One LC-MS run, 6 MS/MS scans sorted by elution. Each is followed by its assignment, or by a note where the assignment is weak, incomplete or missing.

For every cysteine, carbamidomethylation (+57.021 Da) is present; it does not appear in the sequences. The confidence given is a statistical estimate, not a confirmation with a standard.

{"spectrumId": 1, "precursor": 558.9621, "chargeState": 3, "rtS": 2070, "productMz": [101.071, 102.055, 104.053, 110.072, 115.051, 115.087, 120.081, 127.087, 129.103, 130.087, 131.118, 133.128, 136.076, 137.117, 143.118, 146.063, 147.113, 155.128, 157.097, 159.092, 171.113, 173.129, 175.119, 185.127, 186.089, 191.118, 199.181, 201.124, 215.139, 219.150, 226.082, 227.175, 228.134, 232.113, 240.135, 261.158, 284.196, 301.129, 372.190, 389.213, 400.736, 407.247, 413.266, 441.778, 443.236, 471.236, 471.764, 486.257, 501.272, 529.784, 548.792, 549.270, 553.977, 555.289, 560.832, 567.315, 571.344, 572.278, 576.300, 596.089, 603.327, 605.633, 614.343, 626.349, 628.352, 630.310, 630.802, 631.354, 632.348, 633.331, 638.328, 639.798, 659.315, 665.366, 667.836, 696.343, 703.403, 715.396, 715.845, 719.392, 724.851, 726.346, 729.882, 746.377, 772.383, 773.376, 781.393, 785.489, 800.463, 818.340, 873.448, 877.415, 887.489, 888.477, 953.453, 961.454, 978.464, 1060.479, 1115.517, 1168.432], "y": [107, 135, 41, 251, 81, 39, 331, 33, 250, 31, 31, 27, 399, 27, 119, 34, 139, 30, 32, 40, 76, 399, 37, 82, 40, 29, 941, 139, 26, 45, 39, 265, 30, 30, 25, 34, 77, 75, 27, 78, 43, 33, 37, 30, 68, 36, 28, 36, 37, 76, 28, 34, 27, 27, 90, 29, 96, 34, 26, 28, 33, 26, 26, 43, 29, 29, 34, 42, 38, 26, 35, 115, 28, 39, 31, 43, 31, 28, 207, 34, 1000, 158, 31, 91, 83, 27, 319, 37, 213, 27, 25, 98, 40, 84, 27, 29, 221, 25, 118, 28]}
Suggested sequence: LLGLYHTMDKNQ[Deamidated]KL (30%); else LLGLYHTMDKN[Deamidated]QKL (25%); else something else (45%)
These differ only in where the modification sits.
Assignments for the first candidate:
104.053,imm M
110.072,imm H
136.076,imm Y
199.181,a2
227.175,b2
284.196,b3
486.257,y4-NH3
549.270,y9-H2O 2+
614.343,y5-NH3
630.802,y10-H2O 2+
639.798,y10 2+
696.343,y11 2+
715.845,y12-H2O 2+
724.851,y12 2+
772.383,b13 2+
781.393,y13 2+
877.415,y7
961.454,y8-NH3
978.464,y8
1115.517,y9

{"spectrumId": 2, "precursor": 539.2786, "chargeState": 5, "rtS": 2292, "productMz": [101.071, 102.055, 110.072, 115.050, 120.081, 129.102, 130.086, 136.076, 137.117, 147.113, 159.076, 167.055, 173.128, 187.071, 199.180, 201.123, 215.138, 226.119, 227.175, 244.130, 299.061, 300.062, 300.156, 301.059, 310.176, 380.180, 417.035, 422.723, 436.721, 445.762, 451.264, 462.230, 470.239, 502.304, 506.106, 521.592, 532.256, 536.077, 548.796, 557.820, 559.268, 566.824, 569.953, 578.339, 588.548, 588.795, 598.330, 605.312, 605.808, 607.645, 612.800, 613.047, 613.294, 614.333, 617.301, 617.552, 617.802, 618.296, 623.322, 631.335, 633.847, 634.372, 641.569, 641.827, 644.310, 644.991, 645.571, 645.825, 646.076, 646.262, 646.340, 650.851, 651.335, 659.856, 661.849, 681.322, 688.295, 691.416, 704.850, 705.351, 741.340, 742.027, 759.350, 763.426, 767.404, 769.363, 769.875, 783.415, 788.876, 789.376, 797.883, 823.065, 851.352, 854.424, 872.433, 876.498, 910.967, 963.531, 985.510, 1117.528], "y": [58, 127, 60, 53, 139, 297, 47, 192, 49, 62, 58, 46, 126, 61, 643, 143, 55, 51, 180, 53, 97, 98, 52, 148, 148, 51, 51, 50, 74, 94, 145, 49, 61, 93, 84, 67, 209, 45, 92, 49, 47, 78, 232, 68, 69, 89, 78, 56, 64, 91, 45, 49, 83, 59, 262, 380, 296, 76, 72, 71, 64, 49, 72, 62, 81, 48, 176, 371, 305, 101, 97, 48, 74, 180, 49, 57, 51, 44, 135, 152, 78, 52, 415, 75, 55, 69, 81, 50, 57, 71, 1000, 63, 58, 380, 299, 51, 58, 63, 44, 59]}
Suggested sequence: LLDKDTGELLGEYKGHKN[Deamidated]QEYKL (50%); else LLDKDTGELLGEYKGHKNQ[Deamidated]EYKL (40%)
These differ only in where the modification sits.
Assignments for the first candidate:
110.072,imm H
136.076,imm Y
199.180,a2
227.175,b2
436.721,b8 2+
462.230,y7 2+
470.239,y11 3+
532.256,y13 3+
559.268,y9 2+
569.953,y14 3+
607.645,y15 3+
623.322,y10 2+
704.850,y11 2+
705.351,y11 2+ iso1
769.363,y12 2+
788.876,y13-H2O 2+
789.376,y13-NH3 2+
797.883,y13 2+
854.424,y14 2+
872.433,b8
910.967,y15 2+
985.510,b9
1117.528,y9

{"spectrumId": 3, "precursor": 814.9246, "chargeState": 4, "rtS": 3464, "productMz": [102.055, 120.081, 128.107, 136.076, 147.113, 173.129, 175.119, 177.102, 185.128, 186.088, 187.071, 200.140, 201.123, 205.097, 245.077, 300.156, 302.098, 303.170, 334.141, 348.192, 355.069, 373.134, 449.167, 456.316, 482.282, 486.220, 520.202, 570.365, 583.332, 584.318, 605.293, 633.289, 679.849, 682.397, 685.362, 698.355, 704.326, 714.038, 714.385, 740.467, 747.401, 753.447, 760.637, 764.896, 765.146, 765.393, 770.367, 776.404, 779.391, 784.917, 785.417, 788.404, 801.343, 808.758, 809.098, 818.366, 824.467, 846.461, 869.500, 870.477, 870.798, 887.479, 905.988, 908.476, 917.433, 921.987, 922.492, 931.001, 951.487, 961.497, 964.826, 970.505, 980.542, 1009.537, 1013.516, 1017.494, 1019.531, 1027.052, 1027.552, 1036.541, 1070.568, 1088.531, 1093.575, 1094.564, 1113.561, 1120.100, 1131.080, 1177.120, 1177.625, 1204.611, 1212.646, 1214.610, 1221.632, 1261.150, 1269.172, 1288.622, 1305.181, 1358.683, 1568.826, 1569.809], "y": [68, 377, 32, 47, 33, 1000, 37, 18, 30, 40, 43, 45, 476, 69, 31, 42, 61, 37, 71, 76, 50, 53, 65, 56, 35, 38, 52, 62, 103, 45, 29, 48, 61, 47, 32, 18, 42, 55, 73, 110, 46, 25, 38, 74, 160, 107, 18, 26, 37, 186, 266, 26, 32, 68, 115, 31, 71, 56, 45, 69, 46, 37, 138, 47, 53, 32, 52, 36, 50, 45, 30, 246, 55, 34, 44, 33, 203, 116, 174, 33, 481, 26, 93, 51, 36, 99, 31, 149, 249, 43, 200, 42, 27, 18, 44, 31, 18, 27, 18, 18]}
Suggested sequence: SIFGEDALANVSIEKPIHQ[Deamidated]GPDAAVTGHIRI (90%)
Mods: deamidation on Q19; Precursor error: -6.0 ppm
Assignments:
102.055,imm E
120.081,imm F
173.129,a2
177.102,FG-CO internal
185.128,AL internal
187.071,GE internal
201.123,b2
205.097,FG internal
348.192,b3
714.038,y20 3+
764.896,y29 4+
765.146,y29 4+ iso1
765.393,y29 4+ iso2
779.391,b15-NH3 2+
784.917,y15-NH3 2+
785.417,y15-NH3 2+ iso1
808.758,y23 3+
809.098,y23 3+ iso1
846.461,y24 3+
905.988,y17 2+
908.476,y26 3+
951.487,y27 3+
961.497,b18 2+
970.505,y18 2+
1017.494,b19-NH3 2+
1019.531,y29 3+
1027.052,y19 2+
1027.552,y19 2+ iso1
1070.568,y20 2+
1094.564,b21-NH3 2+
1120.100,y21 2+
1177.120,y22 2+
1177.625,y22 2+ iso1
1212.646,y23 2+
1269.172,y24 2+
1568.826,y15-NH3

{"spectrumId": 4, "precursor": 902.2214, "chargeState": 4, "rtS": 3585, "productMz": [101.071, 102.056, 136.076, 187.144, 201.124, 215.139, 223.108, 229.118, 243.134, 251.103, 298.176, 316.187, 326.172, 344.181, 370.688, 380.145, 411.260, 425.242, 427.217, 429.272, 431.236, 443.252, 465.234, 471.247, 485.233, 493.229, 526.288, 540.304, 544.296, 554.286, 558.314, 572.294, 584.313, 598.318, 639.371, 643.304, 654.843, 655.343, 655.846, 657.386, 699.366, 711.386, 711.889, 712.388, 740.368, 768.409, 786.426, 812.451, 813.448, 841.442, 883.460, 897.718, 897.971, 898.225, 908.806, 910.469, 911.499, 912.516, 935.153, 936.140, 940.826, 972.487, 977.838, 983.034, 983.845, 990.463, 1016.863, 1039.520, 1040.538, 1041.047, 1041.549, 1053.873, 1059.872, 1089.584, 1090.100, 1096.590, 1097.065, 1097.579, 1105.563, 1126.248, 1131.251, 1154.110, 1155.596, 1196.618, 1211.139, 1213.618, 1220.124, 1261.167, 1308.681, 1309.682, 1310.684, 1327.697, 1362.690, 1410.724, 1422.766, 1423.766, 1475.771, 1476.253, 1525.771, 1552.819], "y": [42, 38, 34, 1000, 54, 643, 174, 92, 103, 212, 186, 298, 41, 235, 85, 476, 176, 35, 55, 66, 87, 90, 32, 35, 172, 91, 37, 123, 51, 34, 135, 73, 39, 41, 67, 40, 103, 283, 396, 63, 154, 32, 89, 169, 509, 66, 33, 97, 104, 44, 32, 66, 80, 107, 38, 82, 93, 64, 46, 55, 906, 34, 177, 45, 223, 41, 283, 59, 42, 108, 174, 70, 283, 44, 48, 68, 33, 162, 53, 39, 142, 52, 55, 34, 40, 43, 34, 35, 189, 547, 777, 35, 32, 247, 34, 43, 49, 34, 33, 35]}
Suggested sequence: TITLEVEPSDTIENVKAKIQDKEGIPPDQ[Deamidated]QRL (40%); else TITLEVEPSDTIENVKAKIQDKEGIPPDQQ[Deamidated]RL (35%); else TITLEVEPSDTIENVKAKIQ[Deamidated]DKEGIPPDQQRL (10%); else something else (15%)
These differ only in where the modification sits.
Assignments for the first candidate:
101.071,imm Q
102.056,imm E
187.144,a2
201.124,EV-CO internal
215.139,b2
229.118,EV internal
243.134,LE internal
298.176,b3-H2O
316.187,b3
326.172,VEP internal
344.181,TLE internal
370.688,y6-NH3 2+
411.260,b4-H2O
429.272,b4
443.252,TLEV internal
471.247,LEVE internal
540.304,b5-H2O
558.314,b5
639.371,b6-H2O
643.304,y5-NH3
657.386,b6
740.368,y6-NH3
768.409,b7-H2O
786.426,b7
883.460,b8
897.718,prec-H2O 4+
897.971,prec-NH3 4+
898.225,prec-NH3 4+ iso1
910.469,y16-NH3 2+
940.826,y25 3+
983.034,y17 2+
983.845,y26 3+
1016.863,y27 3+
1059.872,y28 3+
1089.584,y19 2+
1096.590,b20-H2O 2+
1097.065,b20-NH3 2+
1097.579,y29 3+
1131.251,y30 3+
1154.110,y20 2+
1261.167,y22 2+
1309.682,y23-H2O 2+
1410.724,y25 2+

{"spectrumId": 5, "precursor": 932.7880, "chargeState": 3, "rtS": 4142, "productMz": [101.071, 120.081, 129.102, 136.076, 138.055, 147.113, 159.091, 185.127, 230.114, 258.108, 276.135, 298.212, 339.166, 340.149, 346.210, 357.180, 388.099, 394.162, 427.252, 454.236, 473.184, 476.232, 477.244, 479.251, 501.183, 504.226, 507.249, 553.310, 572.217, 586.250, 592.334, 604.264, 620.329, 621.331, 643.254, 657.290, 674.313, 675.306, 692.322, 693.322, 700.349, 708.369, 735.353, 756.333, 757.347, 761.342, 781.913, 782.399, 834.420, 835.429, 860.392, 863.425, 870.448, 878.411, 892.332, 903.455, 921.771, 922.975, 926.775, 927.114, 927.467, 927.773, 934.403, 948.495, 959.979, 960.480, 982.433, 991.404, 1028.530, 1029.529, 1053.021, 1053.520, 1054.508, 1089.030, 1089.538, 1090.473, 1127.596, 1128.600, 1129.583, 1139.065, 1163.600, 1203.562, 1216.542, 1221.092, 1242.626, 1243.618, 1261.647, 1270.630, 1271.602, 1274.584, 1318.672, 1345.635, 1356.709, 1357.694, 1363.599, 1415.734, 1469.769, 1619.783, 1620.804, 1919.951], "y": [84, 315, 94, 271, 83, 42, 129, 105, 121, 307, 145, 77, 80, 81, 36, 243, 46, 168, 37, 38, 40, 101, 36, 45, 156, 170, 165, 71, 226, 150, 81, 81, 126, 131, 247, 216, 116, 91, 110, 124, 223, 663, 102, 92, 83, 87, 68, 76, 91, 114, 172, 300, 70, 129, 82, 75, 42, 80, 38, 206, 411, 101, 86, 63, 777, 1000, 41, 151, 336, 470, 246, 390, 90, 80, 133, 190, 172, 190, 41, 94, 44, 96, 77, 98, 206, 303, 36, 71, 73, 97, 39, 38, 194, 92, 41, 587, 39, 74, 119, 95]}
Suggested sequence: QEVYTAWPMAGFPGGKVGLSEMAQKN (90%)
Mods: none; Precursor error: +0.4 ppm
Assignments:
101.071,a1
120.081,imm F
136.076,imm Y
159.091,imm W
230.114,a2
258.108,b2
276.135,AGF internal
339.166,b3-H2O
340.149,b3-NH3
357.180,b3
504.226,PMAGF internal
604.264,b5-NH3
674.313,b6-H2O
675.306,b6-NH3
692.322,b6
708.369,y14 2+
781.913,y15 2+
860.392,b7-H2O
878.411,b7
926.775,prec-H2O 3+
927.114,prec-NH3 3+
959.979,y19 2+
960.480,y19 2+ iso1
1053.021,y20 2+
1053.520,y20 2+ iso1
1139.065,y22 2+
1216.542,b11-H2O
1261.647,y12
1318.672,y13
1363.599,b12-H2O
1415.734,y14

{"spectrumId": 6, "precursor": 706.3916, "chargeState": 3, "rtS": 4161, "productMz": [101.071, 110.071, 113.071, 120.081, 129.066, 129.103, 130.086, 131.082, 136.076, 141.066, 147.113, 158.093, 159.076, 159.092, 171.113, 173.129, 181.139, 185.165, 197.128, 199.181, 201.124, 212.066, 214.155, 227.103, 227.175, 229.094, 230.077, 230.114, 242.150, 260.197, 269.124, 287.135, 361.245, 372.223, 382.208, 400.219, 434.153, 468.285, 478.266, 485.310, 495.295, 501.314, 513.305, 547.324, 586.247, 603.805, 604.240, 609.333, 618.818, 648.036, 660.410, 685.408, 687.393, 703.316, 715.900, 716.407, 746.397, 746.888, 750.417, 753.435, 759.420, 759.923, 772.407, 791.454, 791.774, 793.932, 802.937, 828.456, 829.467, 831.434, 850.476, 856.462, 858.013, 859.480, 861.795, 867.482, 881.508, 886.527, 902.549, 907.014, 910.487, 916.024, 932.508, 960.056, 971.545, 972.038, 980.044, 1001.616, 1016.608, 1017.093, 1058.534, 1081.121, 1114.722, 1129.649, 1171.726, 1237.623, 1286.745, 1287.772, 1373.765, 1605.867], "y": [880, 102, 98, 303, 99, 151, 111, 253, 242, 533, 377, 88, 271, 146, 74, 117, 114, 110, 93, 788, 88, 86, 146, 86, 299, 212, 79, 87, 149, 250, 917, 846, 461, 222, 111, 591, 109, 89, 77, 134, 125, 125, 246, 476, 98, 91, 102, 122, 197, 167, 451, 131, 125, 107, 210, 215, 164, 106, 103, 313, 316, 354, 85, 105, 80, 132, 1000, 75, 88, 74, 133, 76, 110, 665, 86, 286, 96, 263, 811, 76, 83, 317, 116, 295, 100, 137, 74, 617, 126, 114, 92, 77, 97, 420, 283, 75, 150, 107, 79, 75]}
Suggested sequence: GTQLLSSGSDGLVKLWTIKN (99%)
Mods: none; Precursor error: +0.1 ppm
Assignments:
101.071,imm Q
131.082,y2 2+
141.066,b2-H2O
159.076,b2
159.092,imm W
171.113,GL internal
173.129,LS-CO internal
199.181,LL-CO internal
201.124,LS internal
214.155,QL-CO internal
227.175,LL internal
230.114,TQ internal
242.150,QL internal
269.124,b3-H2O
287.135,b3
372.223,a4
382.208,b4-H2O
400.219,b4
485.310,a5
495.295,b5-H2O
501.314,y8 2+
513.305,b5
687.393,y12 2+
715.900,y13 2+
716.407,y13 2+ iso1
750.417,y14-H2O 2+
759.420,y14 2+
759.923,y14 2+ iso1
793.932,y15-H2O 2+
802.937,y15 2+
850.476,y16-H2O 2+
859.480,y16 2+
902.549,y7
907.014,y17-H2O 2+
916.024,y17 2+
971.545,y18-NH3 2+
972.038,y18-NH3 2+ iso1
980.044,y18 2+
1001.616,y8
1171.726,y10
1286.745,y11

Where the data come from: Species of origin: Homo sapiens. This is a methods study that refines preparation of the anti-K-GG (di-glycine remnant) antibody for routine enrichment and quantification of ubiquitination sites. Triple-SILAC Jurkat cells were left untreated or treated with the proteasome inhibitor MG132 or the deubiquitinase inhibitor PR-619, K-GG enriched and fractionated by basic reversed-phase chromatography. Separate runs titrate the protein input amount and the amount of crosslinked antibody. Fragmented by HCD.